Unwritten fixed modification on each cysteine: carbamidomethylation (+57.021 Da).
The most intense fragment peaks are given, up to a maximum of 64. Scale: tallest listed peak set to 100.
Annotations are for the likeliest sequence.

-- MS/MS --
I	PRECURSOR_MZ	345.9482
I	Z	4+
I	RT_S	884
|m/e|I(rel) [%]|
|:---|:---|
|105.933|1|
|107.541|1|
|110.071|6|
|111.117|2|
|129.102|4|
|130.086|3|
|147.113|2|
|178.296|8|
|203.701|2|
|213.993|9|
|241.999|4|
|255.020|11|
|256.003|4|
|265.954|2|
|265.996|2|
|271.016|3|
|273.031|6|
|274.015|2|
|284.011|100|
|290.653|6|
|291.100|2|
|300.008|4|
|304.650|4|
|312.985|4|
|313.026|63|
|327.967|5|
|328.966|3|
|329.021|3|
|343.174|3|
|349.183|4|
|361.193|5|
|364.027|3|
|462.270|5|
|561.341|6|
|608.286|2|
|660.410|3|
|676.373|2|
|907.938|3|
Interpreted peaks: 110.071 is H immonium; 349.183 is y3; 361.193 is b7++; 462.270 is y4; 561.341 is y5; 660.410 is y6
Match: LARDGAHVVISSR
Probability correct: 90%
Modifications: none; Chemical formula: C58H101N21O18; Precursor error: +0.3 ppm; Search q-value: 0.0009; Measured neutral mass: 1379.764 Da; Residues the ladder does not order: L1-H7, S11-R13

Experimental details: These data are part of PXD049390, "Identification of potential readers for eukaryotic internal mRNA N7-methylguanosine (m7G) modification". Sample organism: Homo sapiens. Conditions of this sample: strain: HepG2; material: cell lysate; extract: biotinylated RNA probe streptavidin pull-down; fraction: gel band 07. The digest was prepared with trypsin. Tandem mass spectra were obtained on Orbitrap Fusion Lumos.